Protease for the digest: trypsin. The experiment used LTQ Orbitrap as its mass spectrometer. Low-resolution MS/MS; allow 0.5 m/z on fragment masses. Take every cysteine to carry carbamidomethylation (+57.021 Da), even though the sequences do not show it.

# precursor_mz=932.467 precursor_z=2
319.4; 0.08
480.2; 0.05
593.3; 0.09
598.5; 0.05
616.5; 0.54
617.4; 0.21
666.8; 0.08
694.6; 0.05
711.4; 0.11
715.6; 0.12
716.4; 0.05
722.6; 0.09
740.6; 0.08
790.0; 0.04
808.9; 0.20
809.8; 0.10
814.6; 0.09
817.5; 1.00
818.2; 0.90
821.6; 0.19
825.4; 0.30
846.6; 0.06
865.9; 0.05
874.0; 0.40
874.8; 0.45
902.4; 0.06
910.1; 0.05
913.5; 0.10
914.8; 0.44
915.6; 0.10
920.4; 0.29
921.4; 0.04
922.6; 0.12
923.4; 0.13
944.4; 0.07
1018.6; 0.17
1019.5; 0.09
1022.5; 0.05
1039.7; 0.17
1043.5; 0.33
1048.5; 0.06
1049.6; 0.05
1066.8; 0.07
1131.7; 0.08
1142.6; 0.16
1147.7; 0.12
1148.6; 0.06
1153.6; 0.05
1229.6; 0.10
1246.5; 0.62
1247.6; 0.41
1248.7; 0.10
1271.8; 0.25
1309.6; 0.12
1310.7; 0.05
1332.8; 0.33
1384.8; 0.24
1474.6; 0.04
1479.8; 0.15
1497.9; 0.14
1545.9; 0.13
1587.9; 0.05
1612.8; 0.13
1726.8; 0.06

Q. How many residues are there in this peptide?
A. Residues: 16.

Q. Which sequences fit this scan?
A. {"HNDIIEVVLNNYDSGR(+6)": "99%"}

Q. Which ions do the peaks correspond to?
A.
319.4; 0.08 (?)
480.2; 0.05 (b4+)
593.3; 0.09 (b5+)
598.5; 0.05 (?)
616.5; 0.54 (?)
617.4; 0.21 (?)
666.8; 0.08 (?)
694.6; 0.05 (?)
711.4; 0.11 (?)
715.6; 0.12 (?)
716.4; 0.05 (?)
722.6; 0.09 (b6+)
740.6; 0.08 (y13-H2O++)
790.0; 0.04 (?)
808.9; 0.20 (?)
809.8; 0.10 (?)
814.6; 0.09 (?)
817.5; 1.00 (?)
818.2; 0.90 (?)
821.6; 0.19 (b7+)
825.4; 0.30 (?)
846.6; 0.06 (?)
865.9; 0.05 (?)
874.0; 0.40 (?)
874.8; 0.45 (?)
902.4; 0.06 (b8-H2O+)
910.1; 0.05 (?)
913.5; 0.10 (?)
914.8; 0.44 (?)
915.6; 0.10 (?)
920.4; 0.29 (b8+)
921.4; 0.04 (b8+ iso1)
922.6; 0.12 (?)
923.4; 0.13 (parent-H2O++)
944.4; 0.07 (y8+)
1018.6; 0.17 (?)
1019.5; 0.09 (?)
1022.5; 0.05 (?)
1039.7; 0.17 (?)
1043.5; 0.33 (y9+)
1048.5; 0.06 (?)
1049.6; 0.05 (?)
1066.8; 0.07 (?)
1131.7; 0.08 (?)
1142.6; 0.16 (y10+)
1147.7; 0.12 (b10+)
1148.6; 0.06 (b10+ iso1)
1153.6; 0.05 (?)
1229.6; 0.10 (?)
1246.5; 0.62 (?)
1247.6; 0.41 (?)
1248.7; 0.10 (?)
1271.8; 0.25 (y11+)
1309.6; 0.12 (?)
1310.7; 0.05 (?)
1332.8; 0.33 (?)
1384.8; 0.24 (y12+)
1474.6; 0.04 (?)
1479.8; 0.15 (y13-H2O+)
1497.9; 0.14 (y13+)
1545.9; 0.13 (?)
1587.9; 0.05 (?)
1612.8; 0.13 (y14+)
1726.8; 0.06 (y15+)

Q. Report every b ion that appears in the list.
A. b4, b5, b6, b7, b8 and b10.

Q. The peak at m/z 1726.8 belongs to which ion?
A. The peak at m/z 1726.8 is y15+: the last 15 residues (NDIIEVVLNNYDSGR), charge 1+.

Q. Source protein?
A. Iron transport multicopper oxidase FET5 (FET5, P43561), residues 402 to 417.